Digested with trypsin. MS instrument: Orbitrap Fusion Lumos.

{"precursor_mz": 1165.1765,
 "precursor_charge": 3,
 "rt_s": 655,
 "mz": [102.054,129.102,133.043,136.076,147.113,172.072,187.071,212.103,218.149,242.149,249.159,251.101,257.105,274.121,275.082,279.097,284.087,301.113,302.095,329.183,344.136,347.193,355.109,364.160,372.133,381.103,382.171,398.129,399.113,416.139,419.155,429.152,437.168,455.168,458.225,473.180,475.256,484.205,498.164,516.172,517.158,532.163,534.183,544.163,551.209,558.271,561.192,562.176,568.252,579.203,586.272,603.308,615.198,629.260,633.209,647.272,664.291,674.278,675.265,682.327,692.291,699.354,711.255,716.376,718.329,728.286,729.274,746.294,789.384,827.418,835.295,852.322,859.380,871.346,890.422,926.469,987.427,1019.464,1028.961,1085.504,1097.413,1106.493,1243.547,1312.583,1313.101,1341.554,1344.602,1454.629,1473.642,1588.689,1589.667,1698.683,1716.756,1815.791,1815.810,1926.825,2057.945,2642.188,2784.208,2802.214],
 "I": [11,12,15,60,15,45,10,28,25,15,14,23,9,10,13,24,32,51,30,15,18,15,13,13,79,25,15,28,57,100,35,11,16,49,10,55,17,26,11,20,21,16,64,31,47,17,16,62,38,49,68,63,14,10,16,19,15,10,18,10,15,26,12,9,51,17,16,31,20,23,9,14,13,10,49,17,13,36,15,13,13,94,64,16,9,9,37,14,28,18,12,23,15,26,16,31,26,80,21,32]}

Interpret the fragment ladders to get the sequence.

For precursor m/z 1165.1765 and charge 3+: neutral mass 3492.508 Da.

Reading the y ions from the C-terminus, with water plus a proton (19.018) as the start:
y1 147.113: +128.095 = K
y2 218.149: +71.036 = A
y3 347.193: +129.044 = E
y4 475.256: +128.063 = Q
y5 603.308: +128.052 = Q
y6 718.329: +115.021 = D
y7 789.384: +71.055 = A
y8 890.422: +101.038 = T
y9 1019.464: +129.042 = E
y10 1106.493: +87.029 = S
y11 1243.547: +137.054 = H
y12 1344.602: +101.055 = T
y13 1473.642: +129.040 = E
y(n) 1815.791: +342.149 = a gap of unknown composition
y(n) 2642.188: +826.397 = a gap of unknown composition
y(n) 2802.214: +160.026 = C(+57.02)
Spacing between the final y ion and MH+: 691.30 = a gap of unknown composition

b ions, from the N-terminus, starting at a proton (1.007):
b2 172.072: +171.065 = possibly G + N (order not shown)
b3 301.113: +129.041 = E
b4 416.139: +115.026 = D
b5 579.203: +163.064 = Y
b6 692.291: +113.088 = L/I
b7 852.322: +160.031 = C(+57.02)

The steps fix [171.065 Da]EDYLC[+57.0215][826.397 Da][342.149 Da]ETHSETADQQEAK, where a mass stands for residues that they leave open. L stands for leucine or isoleucine, which have the same mass.

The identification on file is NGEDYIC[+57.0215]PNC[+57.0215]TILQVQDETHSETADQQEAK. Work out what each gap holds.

171.065 = NG (calculated 171.064)
826.397 = PNC[+57.0215]TILQ (calculated 826.401)
342.149 = VQD (calculated 342.154)
The whole peptide comes to 3492.505 Da, against 3492.508 measured.

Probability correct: 99%
Assigned peaks:
147.113  y1+
218.149  y2+
347.193  y3+
475.256  y4+
603.308  y5+
718.329  y6+
789.384  y7+
890.422  y8+
1019.464  y9+
1106.493  y10+
1243.547  y11+
1344.602  y12+
1473.642  y13+
1588.689  y14+
1815.791  y16+
1028.961  y18++
1085.504  y19++
2642.188  y23+
2802.214  y24+
172.072  b2+
301.113  b3+
416.139  b4+
579.203  b5+
692.291  b6+
852.322  b7+
129.102  y1-H2O+
329.183  y3-H2O+
458.225  y4-NH3+
586.272  y5-NH3+
664.291  y12-NH3++
1926.825  y17-NH3+
1312.583  y23-H2O++
1313.101  y23-NH3++
2784.208  y24-H2O+
284.087  b3-NH3+
398.129  b4-H2O+
399.113  b4-NH3+
561.192  b5-H2O+
562.176  b5-NH3+
674.278  b6-H2O+
675.265  b6-NH3+
835.295  b7-NH3+
551.209  a5+
187.071  int(GE)
212.103  int(PN)
242.149  int(LQ)
251.101  int(DY-CO)
274.121  int(IC[+57.0215])
275.082  int(NC[+57.0215])
279.097  int(DY)
302.095  int(GED)
372.133  int(C[+57.0215]PN)
473.180  int(PNC[+57.0215]T)
532.163  int(C[+57.0215]PNC[+57.0215])
102.054  imm(E)
133.043  imm(C(cam))
136.076  imm(Y)